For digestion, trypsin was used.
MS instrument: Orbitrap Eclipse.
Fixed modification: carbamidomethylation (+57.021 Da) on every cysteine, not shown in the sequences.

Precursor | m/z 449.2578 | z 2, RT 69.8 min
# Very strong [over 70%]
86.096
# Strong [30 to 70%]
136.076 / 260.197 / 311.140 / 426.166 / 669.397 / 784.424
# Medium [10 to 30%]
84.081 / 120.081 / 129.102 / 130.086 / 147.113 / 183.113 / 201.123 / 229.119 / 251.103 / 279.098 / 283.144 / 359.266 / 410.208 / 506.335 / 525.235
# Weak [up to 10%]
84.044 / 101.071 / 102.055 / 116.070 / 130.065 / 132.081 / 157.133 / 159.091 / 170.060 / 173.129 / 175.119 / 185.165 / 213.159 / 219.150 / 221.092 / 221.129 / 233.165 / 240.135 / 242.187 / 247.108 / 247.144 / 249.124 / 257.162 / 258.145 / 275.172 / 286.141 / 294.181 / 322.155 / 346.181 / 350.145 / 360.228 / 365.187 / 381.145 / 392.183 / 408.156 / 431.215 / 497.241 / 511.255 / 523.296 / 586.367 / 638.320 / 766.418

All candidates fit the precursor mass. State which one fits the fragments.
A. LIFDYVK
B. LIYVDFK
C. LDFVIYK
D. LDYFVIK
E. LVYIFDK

D fits best.

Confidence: high
Identified fragments: Imm-K-NH3 84.081, Imm-L/I 86.096, Imm-F 120.081, y1-H2O 129.102, y1-NH3 130.086, Imm-Y 136.076, y1 147.113, internal-VI-CO 185.165, a2 201.123, internal-VI 213.159, internal-FV-CO 219.150, b2 229.119, y2-H2O 242.187, internal-FV 247.144, internal-DY-CO 251.103, y2 260.197, internal-DY 279.098, internal-YF-CO 283.144, internal-YF 311.140, y3 359.266, internal-FVI 360.228, b3 392.183, internal-YFV 410.208, internal-DYF 426.166, y4 506.335, internal-YFVI 523.296, internal-DYFV 525.235, b5 638.320, y5 669.397, y6-H2O 766.418, y6 784.424